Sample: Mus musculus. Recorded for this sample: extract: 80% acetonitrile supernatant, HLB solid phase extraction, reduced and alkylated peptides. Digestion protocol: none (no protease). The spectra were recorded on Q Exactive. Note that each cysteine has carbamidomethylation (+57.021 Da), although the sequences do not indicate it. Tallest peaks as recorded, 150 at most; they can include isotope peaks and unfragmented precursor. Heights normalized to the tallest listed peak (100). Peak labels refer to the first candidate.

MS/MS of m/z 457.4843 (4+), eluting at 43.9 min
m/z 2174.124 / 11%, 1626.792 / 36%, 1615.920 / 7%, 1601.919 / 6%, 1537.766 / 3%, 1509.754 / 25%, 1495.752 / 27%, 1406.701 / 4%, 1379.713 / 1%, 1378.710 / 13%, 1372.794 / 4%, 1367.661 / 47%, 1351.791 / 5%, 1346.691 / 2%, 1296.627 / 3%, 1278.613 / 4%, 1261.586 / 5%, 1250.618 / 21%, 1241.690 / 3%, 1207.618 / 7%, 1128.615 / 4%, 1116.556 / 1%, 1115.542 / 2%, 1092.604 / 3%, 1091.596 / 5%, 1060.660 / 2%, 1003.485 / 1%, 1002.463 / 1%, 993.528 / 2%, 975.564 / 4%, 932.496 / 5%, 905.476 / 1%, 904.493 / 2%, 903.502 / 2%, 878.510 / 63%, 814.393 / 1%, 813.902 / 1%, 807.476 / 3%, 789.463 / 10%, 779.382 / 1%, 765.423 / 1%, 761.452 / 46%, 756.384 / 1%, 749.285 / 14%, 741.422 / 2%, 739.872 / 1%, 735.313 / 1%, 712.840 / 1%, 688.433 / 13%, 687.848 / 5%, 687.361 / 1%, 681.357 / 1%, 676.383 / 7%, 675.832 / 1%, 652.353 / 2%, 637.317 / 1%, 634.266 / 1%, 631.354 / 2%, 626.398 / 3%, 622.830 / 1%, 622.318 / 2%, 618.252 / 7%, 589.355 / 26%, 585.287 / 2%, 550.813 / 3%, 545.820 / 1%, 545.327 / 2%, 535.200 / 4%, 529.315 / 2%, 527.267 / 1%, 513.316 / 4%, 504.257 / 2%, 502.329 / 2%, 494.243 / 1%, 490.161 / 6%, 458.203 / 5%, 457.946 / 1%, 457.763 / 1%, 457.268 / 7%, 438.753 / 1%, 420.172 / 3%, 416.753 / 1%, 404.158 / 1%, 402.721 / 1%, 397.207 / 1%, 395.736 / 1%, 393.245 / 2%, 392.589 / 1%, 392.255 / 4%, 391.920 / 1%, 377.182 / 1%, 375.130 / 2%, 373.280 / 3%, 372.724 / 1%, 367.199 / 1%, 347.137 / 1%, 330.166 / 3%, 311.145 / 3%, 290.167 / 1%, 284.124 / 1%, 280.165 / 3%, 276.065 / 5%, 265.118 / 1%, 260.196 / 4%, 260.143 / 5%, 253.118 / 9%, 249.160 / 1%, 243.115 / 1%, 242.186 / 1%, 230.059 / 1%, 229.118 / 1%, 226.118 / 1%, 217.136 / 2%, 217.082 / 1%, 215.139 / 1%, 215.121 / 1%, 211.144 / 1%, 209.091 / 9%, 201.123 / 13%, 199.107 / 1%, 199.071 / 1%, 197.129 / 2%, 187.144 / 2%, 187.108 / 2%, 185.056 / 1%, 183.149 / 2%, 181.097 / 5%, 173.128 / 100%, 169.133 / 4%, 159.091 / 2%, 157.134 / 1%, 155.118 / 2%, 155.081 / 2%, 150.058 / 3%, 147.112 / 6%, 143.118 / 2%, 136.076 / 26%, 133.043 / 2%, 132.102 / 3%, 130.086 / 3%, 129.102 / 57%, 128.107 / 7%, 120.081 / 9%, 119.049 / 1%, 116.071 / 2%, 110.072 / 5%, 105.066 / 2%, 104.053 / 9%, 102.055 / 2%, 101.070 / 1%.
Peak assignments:
104.053: Imm-M
133.043: Imm-C(cam)
136.076: Imm-Y
173.128: a2
201.123: b2
229.118: internal DI
253.118: y2
260.143: internal MK
276.065: internal CD
375.130: internal CDV
404.158: internal KCD
420.172: internal MKC
490.161: internal CDVD
513.316: internal DIRK
535.200: internal MKCD
735.313: b6
739.872: y12-NH3++
765.423: y6
779.382: b13-NH3++
813.902: y13++
878.510: y7
993.528: y8
1207.618: y10
1346.691: b11
1367.661: y11
1495.752: y12
1626.792: y13
Suggested sequence: SIMKCDVDIRKDLYA - 99%
Chemical formula: C78H131N21O25S2; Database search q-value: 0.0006